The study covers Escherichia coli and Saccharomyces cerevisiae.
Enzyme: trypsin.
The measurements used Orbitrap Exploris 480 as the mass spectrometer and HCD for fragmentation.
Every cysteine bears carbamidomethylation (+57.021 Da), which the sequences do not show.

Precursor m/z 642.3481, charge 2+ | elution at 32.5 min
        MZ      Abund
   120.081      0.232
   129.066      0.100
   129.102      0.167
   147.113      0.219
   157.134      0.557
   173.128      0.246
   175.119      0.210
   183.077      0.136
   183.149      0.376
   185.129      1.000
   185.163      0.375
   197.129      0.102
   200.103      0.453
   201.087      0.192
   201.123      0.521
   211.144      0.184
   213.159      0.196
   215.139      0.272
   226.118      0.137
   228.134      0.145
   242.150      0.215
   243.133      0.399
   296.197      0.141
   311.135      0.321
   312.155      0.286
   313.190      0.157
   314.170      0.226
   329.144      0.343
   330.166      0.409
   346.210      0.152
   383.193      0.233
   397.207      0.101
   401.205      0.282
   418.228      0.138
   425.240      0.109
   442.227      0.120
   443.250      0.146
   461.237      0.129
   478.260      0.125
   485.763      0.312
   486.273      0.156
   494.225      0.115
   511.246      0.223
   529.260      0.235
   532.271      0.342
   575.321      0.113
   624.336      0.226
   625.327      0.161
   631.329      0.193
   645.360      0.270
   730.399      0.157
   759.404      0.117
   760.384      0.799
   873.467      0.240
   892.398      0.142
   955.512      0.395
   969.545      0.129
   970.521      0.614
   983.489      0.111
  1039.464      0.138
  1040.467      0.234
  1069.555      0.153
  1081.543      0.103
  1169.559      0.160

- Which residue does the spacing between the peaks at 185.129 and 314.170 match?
  gap=129.041; residue=glutamate (E); residue mass=129.043

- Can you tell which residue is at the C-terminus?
  K (lysine).

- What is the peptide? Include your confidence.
  LAEPIN[Deamidated]LADAQK
Confidence: firm
Other contenders: -

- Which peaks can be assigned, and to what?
  y1-18 at 129.102, y1 at 147.113, a2 at 157.134, b2 at 185.129, b3 at 314.170, y3 at 346.210, y4 at 461.237, y9(2+) at 485.763, y5 at 532.271, y6 at 645.360, y7 at 760.384, y8 at 873.467, y9 at 970.521, y10-18 at 1081.543

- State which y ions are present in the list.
  y1, y3, y4, y5, y6, y7, y8 and y9.

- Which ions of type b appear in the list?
  b2 and b3.